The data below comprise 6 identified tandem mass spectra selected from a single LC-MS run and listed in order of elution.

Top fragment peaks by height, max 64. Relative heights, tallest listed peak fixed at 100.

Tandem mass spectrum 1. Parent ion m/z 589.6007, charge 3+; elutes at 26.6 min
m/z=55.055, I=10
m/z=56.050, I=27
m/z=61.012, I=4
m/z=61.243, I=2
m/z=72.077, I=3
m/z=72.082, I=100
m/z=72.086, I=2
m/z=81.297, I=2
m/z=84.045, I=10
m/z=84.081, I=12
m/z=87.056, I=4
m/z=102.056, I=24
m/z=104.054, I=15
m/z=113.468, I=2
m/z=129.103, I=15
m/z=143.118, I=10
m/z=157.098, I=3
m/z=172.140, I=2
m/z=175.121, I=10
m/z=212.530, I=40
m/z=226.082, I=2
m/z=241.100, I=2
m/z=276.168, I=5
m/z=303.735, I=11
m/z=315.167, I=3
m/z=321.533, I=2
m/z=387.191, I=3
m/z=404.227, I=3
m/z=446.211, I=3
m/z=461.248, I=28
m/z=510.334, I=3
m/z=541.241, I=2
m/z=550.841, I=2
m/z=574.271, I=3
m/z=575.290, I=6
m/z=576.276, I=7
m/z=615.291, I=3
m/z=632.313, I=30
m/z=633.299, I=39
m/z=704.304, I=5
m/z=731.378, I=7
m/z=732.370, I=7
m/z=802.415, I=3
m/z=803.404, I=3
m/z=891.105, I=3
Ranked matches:
1. KGEMQNM(ox)EAVGN(deam)GQTR (confidence 85%)
2. KGEM(ox)QNMEAVGN(deam)GQTR (confidence 10%)
Positional isomers that this scan does not fully resolve.
Species: Fructobacillus tropaeoli
Explained peaks, taking the likeliest candidate:
immonium V: 72.08
immonium E-18: 84.05
immonium K-17: 84.08
immonium N: 87.06
immonium E: 102.06
immonium M: 104.05
int VG-28: 129.10
int VG: 157.10
y1: 175.12
y2: 276.17
b3: 315.17
y3: 404.23
b4: 446.21
y4: 461.25
b5: 574.27
y5: 576.28
y6-18: 615.29
y6: 633.30
y7: 732.37
y8: 803.40

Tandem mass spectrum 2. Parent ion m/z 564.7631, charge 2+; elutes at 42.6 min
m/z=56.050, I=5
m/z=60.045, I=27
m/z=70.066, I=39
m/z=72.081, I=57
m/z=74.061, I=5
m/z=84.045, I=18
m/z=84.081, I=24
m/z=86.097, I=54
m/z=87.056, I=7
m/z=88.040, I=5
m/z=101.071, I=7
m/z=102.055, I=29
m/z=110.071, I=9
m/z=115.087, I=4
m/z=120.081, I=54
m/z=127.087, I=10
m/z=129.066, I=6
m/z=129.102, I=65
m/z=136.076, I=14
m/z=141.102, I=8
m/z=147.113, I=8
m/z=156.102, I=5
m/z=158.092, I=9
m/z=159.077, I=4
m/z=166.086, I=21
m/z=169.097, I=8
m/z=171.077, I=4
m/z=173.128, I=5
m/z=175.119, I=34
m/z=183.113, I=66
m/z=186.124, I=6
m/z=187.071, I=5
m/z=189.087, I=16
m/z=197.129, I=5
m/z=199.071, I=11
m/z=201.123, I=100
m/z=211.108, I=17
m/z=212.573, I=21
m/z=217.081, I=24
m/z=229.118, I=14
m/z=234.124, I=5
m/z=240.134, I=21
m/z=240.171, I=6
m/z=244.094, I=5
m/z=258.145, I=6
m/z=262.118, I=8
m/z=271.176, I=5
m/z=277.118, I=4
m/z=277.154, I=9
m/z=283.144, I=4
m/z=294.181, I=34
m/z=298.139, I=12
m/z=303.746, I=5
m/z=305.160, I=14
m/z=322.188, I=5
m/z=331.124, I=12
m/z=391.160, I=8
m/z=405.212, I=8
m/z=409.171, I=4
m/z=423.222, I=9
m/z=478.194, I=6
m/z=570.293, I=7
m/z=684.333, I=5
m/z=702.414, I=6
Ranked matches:
1. EVSENFEKF (confidence 99%)
Species: Fructobacillus tropaeoli
Explained peaks:
immonium S: 60.05
immonium V: 72.08
immonium E-18: 84.05
immonium K-17: 84.08
immonium N: 87.06
a1: 102.06
immonium F: 120.08
y1: 166.09
a2: 201.12
b2-18: 211.11
b2: 229.12
y2-17: 277.15
y2: 294.18
b3-18: 298.14
int SEN: 331.12
int ENF: 391.16
y3-18: 405.21
y3: 423.22
int SENF: 478.19
y4: 570.29
y5: 684.33

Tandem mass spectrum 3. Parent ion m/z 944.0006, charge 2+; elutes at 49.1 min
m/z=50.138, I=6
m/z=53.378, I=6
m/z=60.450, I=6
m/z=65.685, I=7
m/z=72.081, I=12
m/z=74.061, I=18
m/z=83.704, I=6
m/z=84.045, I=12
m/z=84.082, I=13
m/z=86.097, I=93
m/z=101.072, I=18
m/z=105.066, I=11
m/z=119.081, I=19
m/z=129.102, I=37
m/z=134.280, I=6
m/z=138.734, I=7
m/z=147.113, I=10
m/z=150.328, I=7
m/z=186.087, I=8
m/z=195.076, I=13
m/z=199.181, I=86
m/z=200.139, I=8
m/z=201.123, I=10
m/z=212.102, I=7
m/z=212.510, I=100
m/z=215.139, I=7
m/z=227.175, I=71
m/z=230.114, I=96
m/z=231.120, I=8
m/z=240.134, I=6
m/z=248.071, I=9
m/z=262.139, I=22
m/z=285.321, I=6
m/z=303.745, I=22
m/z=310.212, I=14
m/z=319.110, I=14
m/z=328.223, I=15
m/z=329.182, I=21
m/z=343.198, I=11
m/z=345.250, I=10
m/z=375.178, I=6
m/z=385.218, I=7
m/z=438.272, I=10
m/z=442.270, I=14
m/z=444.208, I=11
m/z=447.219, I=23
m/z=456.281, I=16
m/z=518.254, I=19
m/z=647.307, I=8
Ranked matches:
1. LITQVDGGIQLTEAGQKD isolated at M+1 (confidence 90%)
Explained peaks:
immonium V: 72.08
immonium T: 74.06
immonium E-18: 84.05
immonium K-17: 84.08
immonium L/I: 86.10
immonium Q: 101.07
int GQ: 186.09
a2: 199.18
int TQ-18: 212.10
int IT: 215.14
b2: 227.18
int TQ: 230.11
y2: 262.14
b3-18: 310.21
b3: 328.22
int TQV: 329.18
int ITQ: 343.20
int AGQK: 385.22
b4-18: 438.27
int TQVD: 444.21
y4: 447.22
b4: 456.28
y5: 518.25

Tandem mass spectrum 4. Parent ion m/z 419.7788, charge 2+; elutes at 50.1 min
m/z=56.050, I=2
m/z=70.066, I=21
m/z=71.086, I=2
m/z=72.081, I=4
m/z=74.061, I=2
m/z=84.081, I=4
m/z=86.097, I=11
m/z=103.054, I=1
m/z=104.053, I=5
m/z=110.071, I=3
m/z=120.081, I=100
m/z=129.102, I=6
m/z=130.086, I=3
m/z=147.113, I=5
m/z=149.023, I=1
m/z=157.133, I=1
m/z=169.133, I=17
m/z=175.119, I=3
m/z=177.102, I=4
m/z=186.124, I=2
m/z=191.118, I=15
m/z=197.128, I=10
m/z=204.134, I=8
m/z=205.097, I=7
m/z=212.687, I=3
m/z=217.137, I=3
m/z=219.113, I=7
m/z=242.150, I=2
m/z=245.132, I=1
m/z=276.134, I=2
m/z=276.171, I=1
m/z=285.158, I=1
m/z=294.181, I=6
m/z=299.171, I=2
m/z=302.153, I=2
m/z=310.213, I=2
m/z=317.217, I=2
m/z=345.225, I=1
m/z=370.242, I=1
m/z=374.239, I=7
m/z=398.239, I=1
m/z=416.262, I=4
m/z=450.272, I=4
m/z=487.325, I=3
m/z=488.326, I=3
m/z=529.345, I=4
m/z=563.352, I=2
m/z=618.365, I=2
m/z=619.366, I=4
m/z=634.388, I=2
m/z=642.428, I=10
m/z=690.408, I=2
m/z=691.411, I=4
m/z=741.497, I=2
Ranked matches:
1. PVLLAGLR (confidence 90%)
Species: Fructobacillus tropaeoli
Explained peaks:
immonium P: 70.07
immonium V: 72.08
immonium L/I: 86.10
a2: 169.13
y1: 175.12
b2: 197.13
int LAG: 242.15
b3: 310.21
y3: 345.23
y4: 416.26
y5: 529.35
y6: 642.43
y7: 741.50

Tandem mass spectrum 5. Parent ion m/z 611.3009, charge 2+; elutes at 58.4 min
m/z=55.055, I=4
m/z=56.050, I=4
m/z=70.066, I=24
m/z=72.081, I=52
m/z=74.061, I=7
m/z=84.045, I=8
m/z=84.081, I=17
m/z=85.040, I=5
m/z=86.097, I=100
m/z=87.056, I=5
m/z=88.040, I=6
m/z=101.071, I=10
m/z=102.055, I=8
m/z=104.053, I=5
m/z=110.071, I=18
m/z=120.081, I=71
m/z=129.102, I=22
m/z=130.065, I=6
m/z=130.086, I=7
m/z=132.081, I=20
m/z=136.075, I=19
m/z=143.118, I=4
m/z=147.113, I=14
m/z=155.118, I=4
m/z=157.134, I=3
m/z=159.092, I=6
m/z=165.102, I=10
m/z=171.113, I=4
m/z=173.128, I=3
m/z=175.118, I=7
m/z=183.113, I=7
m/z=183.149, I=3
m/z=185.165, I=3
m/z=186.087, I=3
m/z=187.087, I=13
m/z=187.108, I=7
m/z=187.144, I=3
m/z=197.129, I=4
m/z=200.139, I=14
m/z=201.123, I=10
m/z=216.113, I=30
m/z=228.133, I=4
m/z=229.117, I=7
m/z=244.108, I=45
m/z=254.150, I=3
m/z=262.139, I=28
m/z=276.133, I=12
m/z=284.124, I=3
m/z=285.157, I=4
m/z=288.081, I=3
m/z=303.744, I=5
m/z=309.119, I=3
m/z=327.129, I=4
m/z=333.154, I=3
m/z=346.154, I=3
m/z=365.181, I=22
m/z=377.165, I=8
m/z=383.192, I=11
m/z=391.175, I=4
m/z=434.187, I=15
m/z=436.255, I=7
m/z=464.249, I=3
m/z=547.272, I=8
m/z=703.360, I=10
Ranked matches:
1. GWFQGVLGN(deam)DK (confidence 99%)
Explained peaks:
immonium V: 72.08
immonium Q-17: 84.05
immonium K-17: 84.08
immonium L/I: 86.10
immonium D: 88.04
immonium Q: 101.07
immonium F: 120.08
y1-18: 129.10
y1-17: 130.09
int LG-28: 143.12
y1: 147.11
immonium W: 159.09
int LG: 171.11
int QG: 186.09
a2: 216.11
b2: 244.11
y2: 262.14
int FQ: 276.13
int QGV: 285.16
int GN(deam)D: 288.08
int FQG: 333.15
y3: 377.17
b3: 391.18
y4: 434.19
y5: 547.27
y7: 703.36

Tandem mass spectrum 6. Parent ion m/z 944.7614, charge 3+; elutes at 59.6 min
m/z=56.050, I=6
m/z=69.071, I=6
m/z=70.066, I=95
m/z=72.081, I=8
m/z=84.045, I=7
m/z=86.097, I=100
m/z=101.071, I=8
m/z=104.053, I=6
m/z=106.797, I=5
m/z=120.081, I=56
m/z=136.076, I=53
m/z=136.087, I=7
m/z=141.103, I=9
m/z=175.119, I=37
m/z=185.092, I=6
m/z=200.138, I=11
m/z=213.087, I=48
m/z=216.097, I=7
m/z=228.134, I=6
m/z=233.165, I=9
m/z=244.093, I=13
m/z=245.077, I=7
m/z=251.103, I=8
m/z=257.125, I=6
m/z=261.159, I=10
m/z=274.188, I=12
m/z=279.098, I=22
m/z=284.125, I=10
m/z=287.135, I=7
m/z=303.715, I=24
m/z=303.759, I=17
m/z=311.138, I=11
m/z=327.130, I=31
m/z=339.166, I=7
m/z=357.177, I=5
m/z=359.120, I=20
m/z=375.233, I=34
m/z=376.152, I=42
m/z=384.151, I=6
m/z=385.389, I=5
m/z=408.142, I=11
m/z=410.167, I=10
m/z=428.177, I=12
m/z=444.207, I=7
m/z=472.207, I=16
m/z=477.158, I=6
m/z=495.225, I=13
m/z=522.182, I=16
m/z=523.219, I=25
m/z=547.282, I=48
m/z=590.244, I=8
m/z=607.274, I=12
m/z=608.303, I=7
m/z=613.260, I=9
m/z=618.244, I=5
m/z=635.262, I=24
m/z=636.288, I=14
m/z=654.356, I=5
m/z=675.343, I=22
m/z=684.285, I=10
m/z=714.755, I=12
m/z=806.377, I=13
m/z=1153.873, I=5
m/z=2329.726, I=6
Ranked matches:
1. YDENLPDYFIAPDNTGQAMQGDTVR isolated at M+2 (confidence 90%)
Species: Fructobacillus tropaeoli
Explained peaks:
immonium P: 70.07
immonium V: 72.08
immonium E-18: 84.05
immonium L/I: 86.10
immonium Q: 101.07
immonium M: 104.05
immonium F: 120.08
immonium Y: 136.08
y1: 175.12
int PD-28: 185.09
int NL-28: 200.14
int PD: 213.09
int NT: 216.10
int NL: 228.13
int FI-28: 233.17
int EN: 244.09
int DE: 245.08
a2: 251.10
int GQA: 257.13
int FI: 261.16
y2: 274.19
b2: 279.10
int APD: 284.13
int TGQ: 287.14
int YF: 311.14
int PDN: 327.13
int ENL-18: 339.17
int ENL: 357.18
int DEN: 359.12
y3: 375.23
int PDY: 376.15
b3: 408.14
int PDNT: 428.18
int DENL: 472.21
b4: 522.18
int PDYF: 523.22
y5: 547.28
a5: 607.27
int PDNTGQ: 613.26
b5-17: 618.24
b5: 635.26
y6: 675.34
y7: 806.38

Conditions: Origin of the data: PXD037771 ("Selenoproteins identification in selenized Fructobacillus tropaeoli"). Organism: Fructobacillus tropaeoli. Conditions of this sample: strain: CRL 2034; material: cell-free extract; medium: MRSf; time: 24 h growth; extract: size-exclusion chromatography selenium peak fraction, trypsin digest. enzyme=trypsin. MS instrument: Q Exactive HF | fragmentation: HCD.